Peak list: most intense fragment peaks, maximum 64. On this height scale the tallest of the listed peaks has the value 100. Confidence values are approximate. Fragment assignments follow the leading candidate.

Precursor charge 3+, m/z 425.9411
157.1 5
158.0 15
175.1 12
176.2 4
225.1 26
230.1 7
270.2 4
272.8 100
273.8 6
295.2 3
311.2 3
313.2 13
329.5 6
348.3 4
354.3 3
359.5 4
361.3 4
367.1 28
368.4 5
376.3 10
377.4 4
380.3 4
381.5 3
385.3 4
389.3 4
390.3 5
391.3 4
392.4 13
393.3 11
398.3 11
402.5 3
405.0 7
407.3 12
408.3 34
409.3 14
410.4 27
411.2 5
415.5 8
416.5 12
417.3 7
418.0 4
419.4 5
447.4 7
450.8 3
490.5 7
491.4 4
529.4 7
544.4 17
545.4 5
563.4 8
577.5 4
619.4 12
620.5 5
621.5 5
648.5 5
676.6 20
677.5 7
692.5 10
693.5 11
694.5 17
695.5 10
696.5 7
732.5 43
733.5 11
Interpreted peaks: 376.3 is y1 +K[+229.1629]; 447.4 is y2 +A; 544.4 is y3 +P; 272.8 is y3 2+; 490.5 is b2 +[+229.1629]-FI; 619.4 is b3 +E; 732.5 is b4 +L; 367.1 is b4 2+; 415.5 is b5 2+ +P; 545.4 is y3 iso1; 620.5 is b3 iso1; 733.5 is b4 iso1
Suggested sequence: [+229.1629]-FIELPAK[+229.1629]
Probability: 0.98
Next best: none in contention
Modified residues: a TMT 6/10/11-plex tag on the N-terminus and a TMT 6/10/11-plex tag on K7; Chemical formula: C56[13C]8H104N10[15N]2O14; Calculated mass: 1274.8004 Da; Matched intensity: 37%; Measured neutral mass: 1274.801 Da; Order not shown by the fragments: F1-I2

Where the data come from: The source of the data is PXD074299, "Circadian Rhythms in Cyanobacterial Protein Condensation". The sample was obtained from Synechococcus elongatus PCC 7942 = FACHB-805. Conditions of this sample: strain: PCC 7942; time: dusk; extract: soluble supernatant fraction. Proteolysis: trypsin. Mass spectrometer Orbitrap Fusion Lumos, fragmentation CID. Expect fragment mass errors of up to 0.5 m/z.